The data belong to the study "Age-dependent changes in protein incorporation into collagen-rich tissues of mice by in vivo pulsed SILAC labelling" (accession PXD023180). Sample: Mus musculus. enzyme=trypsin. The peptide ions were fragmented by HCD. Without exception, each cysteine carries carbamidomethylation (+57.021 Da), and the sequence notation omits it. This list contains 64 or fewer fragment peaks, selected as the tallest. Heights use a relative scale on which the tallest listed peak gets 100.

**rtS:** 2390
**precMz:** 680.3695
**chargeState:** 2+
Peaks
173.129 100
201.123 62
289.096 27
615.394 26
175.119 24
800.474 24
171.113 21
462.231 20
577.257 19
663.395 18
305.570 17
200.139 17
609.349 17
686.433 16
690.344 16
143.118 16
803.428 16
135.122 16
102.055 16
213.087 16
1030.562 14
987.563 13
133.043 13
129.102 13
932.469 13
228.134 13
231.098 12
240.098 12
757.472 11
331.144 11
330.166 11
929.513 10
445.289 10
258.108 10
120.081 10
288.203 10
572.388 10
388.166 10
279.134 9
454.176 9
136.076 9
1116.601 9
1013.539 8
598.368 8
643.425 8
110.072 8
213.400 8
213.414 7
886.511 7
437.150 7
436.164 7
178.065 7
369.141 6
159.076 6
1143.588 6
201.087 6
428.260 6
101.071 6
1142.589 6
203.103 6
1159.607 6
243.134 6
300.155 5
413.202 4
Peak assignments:
m/z 175.119: y1
m/z 288.203: y2
m/z 445.289: y3
m/z 615.394: y5
m/z 686.433: y6
m/z 800.474: y7
m/z 929.513: y8
m/z 1030.562: y9
m/z 1159.607: y10
m/z 201.123: b2
m/z 330.166: b3
m/z 428.260: y3-17
m/z 598.368: y5-17
m/z 1013.539: y9-17
m/z 1142.589: y10-17
m/z 413.202: b4-18
m/z 173.129: a2
m/z 102.055: E immonium
m/z 1143.588: y10-17+i
ID: SLETENAGLR[Deamidated]LR (90%)
Mods: citrullination on R10; Calculated mass: 1358.7154 Da; Cleavages seen: 9 of 11; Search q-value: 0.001; From protein: Prelamin-A/C (Lmna, P48678); Species: Mus musculus; Observed mass: 1358.724 Da; Residues the ladder does not order: S1-L2, G8-L9